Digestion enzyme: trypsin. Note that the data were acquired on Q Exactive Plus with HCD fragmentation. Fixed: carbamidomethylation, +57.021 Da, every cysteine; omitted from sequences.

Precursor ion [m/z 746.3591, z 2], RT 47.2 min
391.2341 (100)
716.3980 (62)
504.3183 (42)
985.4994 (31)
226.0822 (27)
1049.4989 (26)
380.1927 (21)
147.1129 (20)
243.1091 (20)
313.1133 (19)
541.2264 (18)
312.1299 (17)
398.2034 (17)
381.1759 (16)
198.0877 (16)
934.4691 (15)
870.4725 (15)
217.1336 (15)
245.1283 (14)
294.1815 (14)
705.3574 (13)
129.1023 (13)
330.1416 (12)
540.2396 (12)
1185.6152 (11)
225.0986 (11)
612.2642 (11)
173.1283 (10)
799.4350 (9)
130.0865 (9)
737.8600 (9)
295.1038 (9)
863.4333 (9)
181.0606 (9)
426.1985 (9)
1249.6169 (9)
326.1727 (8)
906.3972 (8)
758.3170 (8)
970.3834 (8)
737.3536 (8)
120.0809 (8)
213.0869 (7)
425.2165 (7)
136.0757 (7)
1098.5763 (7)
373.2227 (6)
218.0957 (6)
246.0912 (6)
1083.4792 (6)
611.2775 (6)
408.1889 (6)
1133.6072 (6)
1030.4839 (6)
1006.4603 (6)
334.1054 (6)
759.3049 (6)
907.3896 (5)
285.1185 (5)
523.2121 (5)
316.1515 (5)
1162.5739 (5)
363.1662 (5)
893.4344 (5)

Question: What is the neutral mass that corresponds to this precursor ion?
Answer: 1490.704 Da [(m/z − 1.00728) × 2].

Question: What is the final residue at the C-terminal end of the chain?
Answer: K, that is, lysine.

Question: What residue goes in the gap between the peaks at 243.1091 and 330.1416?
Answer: The gap amounts to 87.0325; the matching residue is serine (S) at residue mass 87.0320.

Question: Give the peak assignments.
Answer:
ion	m/z
y1	147.1129
y2	294.1815
y3	391.2341
y4	504.3183
y6	716.3980
y7	863.4333
y8	934.4691
y9	1049.4989
y10	1162.5739
y11	1249.6169
b2	243.1091
b3	330.1416
y1-H2O	129.1023
y1-NH3	130.0865
y3-H2O	373.2227
y7-CH4SO	799.4350
y8-CH4SO	870.4725
y9-CH4SO	985.4994
y10-CH4SO	1098.5763
y11-CH4SO	1185.6152
b2-H2O	225.0986
b2-NH3	226.0822
b3-H2O	312.1299
b3-NH3	313.1133
b4-H2O	425.2165
b4-NH3	426.1985
b5-H2O	540.2396
b5-NH3	541.2264
b6-H2O	611.2775
b6-NH3	612.2642
b7-H2O	758.3170
b7-NH3	759.3049
b10-H2O	1083.4792
precursor-H2O++	737.3536
int. PD	213.0869
int. PF-CO	217.1336
int. PF	245.1283
int. SID	316.1515
int. PDL	326.1727
int. DAM(+15.99)	334.1054
F immonium	120.0809
precursor-H2O++ 13C	737.8600

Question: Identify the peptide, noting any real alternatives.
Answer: QNSIDAM(+15.99)PDLPFK
Posterior probability: 0.99

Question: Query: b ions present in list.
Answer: b2 and b3.

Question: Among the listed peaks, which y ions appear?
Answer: y1, y2, y3, y4, y6, y7, y8, y9, y10 and y11.